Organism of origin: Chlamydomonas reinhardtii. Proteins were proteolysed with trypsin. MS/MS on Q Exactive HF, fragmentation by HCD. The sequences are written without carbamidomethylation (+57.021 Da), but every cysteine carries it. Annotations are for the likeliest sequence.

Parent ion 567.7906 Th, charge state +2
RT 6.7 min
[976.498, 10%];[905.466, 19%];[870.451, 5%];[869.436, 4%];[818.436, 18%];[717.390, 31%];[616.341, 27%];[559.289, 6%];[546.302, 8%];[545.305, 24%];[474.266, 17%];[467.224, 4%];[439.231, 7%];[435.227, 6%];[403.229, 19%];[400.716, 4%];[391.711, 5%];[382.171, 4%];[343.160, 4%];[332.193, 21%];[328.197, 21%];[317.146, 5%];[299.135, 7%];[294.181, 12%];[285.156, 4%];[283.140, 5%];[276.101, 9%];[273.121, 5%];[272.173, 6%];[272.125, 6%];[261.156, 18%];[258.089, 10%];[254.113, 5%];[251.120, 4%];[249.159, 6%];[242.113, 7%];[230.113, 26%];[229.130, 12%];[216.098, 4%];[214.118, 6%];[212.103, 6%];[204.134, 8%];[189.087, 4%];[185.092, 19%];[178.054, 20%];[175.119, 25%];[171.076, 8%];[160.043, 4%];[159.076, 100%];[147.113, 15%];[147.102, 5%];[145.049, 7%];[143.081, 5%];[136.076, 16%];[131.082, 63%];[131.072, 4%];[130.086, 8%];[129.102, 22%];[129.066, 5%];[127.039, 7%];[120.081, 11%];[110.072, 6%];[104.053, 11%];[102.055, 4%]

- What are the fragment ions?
  147.113 y1 +K, 204.134 y2 +G, 261.156 y3 +G, 332.193 y4 +A, 403.229 y5 +A, 474.266 y6 +A, 545.305 y7 +A, 616.341 y8 +A, 717.390 y9 +T, 818.436 y10 +T, 905.466 y11 +S, 976.498 y12 +A, 159.076 b2 +SA, 230.113 b3 +A, 317.146 b4 +S, 129.102 y1-H2O, 130.086 y1-NH3, 400.716 y10-H2O(2+), 212.103 b3-H2O, 299.135 b4-H2O, 131.082 a2, 129.066 internal AG, 143.081 internal AA, 171.076 internal ST-H2O, 189.087 internal ST, 214.118 internal AAA, 285.156 internal AAAA

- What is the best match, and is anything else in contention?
  SAASTTAAAAAGGK
Match probability: 99%